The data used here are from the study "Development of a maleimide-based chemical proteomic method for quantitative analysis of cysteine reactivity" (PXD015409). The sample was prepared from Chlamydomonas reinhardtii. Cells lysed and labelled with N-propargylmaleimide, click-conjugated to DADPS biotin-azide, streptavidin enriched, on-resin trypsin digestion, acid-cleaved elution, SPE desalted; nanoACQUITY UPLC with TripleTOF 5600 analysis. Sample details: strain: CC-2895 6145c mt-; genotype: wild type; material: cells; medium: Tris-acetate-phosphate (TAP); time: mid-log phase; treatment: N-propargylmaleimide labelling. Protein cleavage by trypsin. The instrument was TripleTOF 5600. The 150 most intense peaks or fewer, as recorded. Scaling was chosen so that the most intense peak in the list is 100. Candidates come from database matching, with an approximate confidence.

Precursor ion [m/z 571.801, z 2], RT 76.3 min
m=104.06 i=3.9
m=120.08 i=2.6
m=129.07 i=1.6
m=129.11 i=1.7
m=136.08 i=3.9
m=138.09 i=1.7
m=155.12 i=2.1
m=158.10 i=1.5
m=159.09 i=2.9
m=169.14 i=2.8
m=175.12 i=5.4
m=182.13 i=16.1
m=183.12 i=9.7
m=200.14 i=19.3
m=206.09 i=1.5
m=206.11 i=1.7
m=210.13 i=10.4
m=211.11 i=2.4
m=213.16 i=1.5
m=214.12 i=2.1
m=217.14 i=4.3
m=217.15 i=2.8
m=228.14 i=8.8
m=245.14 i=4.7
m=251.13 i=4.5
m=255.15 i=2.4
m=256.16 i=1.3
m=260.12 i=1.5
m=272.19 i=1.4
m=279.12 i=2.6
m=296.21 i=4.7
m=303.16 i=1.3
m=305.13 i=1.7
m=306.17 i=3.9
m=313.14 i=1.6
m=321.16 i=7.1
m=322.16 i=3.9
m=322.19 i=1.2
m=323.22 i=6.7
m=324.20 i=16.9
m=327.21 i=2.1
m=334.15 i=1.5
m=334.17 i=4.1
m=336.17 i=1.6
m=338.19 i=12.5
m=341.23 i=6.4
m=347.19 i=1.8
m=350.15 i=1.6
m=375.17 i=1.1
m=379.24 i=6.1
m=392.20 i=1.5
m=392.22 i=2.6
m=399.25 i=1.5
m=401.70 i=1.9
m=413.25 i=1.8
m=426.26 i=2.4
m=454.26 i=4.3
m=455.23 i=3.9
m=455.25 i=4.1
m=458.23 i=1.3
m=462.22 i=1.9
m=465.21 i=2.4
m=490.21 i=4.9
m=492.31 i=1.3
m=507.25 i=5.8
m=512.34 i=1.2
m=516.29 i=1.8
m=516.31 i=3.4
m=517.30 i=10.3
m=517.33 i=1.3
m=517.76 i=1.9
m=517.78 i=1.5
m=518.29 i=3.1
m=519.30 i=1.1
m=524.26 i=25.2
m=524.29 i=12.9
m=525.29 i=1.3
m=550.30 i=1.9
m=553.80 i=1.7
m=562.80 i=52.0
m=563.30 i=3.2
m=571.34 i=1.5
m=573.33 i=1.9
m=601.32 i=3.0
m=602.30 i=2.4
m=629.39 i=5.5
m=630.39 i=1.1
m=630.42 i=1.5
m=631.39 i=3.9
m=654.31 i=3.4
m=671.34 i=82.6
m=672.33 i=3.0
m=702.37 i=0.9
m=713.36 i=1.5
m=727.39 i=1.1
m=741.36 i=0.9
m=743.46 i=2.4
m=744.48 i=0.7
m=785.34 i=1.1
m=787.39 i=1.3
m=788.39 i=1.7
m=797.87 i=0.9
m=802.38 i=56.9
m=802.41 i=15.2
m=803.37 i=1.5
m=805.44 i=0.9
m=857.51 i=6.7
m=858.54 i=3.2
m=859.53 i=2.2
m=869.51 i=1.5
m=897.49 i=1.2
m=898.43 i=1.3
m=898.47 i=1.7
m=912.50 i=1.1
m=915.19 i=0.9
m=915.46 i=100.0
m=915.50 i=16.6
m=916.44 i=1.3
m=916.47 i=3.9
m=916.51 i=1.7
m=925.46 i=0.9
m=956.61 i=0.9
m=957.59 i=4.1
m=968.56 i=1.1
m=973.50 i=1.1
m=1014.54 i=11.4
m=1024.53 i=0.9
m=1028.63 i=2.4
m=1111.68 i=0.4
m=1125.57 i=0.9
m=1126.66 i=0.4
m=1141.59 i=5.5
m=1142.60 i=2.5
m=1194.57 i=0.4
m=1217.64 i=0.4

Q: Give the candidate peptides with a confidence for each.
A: {"QVLMFWYR": 0.99}

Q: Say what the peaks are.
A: 175.12 = y1, 338.19 = y2, 524.26 = y3, 671.34 = y4, 336.17 = y4++, 802.38 = y5, 401.70 = y5++, 915.46 = y6, 458.23 = y6++, 1014.54 = y7, 228.14 = b2, 341.23 = b3, 321.16 = y2-NH3, 507.25 = y3-NH3, 654.31 = y4-NH3, 785.34 = y5-NH3, 898.43 = y6-NH3, 210.13 = b2-H2O, 211.11 = b2-NH3, 323.22 = b3-H2O, 324.20 = b3-NH3, 454.26 = b4-H2O, 455.23 = b4-NH3, 601.32 = b5-H2O, 602.30 = b5-NH3, 788.39 = b6-NH3, 200.14 = a2, 562.80 = prec-H2O++, 1142.60 = prec, 213.16 = int(VL), 279.12 = int(MF), 104.06 = immonium M, 120.08 = immonium F, 136.08 = immonium Y, 159.09 = immonium W, 563.30 = prec-H2O++ M+1, 916.47 = y6 M+1